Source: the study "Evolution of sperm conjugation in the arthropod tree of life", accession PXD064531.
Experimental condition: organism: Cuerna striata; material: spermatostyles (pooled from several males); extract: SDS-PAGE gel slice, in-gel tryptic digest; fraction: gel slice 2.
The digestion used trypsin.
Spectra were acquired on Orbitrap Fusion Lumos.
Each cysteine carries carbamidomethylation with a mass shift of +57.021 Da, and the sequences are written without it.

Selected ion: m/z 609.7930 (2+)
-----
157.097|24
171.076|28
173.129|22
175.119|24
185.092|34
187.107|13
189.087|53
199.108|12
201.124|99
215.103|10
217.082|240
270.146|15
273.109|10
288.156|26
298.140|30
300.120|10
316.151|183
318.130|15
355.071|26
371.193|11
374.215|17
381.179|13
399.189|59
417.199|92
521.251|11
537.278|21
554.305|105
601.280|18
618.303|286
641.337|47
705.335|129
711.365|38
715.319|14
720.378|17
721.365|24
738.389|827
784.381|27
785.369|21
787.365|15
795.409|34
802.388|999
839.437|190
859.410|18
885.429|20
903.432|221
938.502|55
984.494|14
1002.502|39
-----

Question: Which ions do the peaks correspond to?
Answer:
y1 +R	175.119
y3 +AQ	374.215
y4 +M[Oxidation]	521.251
y5 +P	618.303
y6 +S	705.335
y7 +P	802.388
y8 +T	903.432
y9 +V	1002.502
b2 +TD	217.082
b3 +V	316.151
b4 +T	417.199
b6 +PS	601.280
y5-CH4SO	554.305
y6-CH4SO	641.337
y7-CH4SO	738.389
y7-H2O	784.381
y7-NH3	785.369
y8-CH4SO	839.437
y8-H2O	885.429
y9-CH4SO	938.502
y9-H2O	984.494
b3-H2O	298.140
b4-H2O	399.189
a2	189.087
a3	288.156
internal PS-CO	157.097
internal VT-CO	173.129
internal PS	185.092
internal DV-CO	187.107
internal TP	199.108
internal VT	201.124
internal DV	215.103

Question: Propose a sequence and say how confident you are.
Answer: TDVTPSPM[Oxidation]AQR, 99%

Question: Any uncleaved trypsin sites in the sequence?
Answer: Missed cleavages: none.

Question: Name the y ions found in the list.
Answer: y1, y3, y4, y5, y6, y7, y8 and y9.

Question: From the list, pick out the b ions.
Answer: b2, b3, b4 and b6.

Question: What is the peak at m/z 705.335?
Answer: The ion y6 gives the peak at m/z 705.335; it corresponds to the last 6 residues (SPMAQR), charge 1+.